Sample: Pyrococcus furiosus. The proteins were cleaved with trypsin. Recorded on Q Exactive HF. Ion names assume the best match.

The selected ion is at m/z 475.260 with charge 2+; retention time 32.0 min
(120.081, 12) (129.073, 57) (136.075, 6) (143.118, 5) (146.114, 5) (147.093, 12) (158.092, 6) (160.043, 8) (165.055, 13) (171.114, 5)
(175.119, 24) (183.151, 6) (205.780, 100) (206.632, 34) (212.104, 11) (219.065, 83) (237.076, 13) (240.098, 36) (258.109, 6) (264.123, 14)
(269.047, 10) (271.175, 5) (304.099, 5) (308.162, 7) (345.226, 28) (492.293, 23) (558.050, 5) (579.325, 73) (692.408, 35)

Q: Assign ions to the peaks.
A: {"175.119": "y1", "345.226": "y3", "492.293": "y4", "579.325": "y5", "692.408": "y6", "258.109": "b2", "158.092": "y1-NH3", "271.175": "y2-NH3", "240.098": "b2-H2O", "120.081": "immonium F"}

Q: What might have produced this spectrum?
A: {"EQISFGLR": "99%"}

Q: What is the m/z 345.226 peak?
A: The peak at m/z 345.226 belongs to y3, i.e. the last 3 residues (GLR), charge 1+.

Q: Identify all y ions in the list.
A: y1, y3, y4, y5 and y6.

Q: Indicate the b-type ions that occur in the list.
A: b2.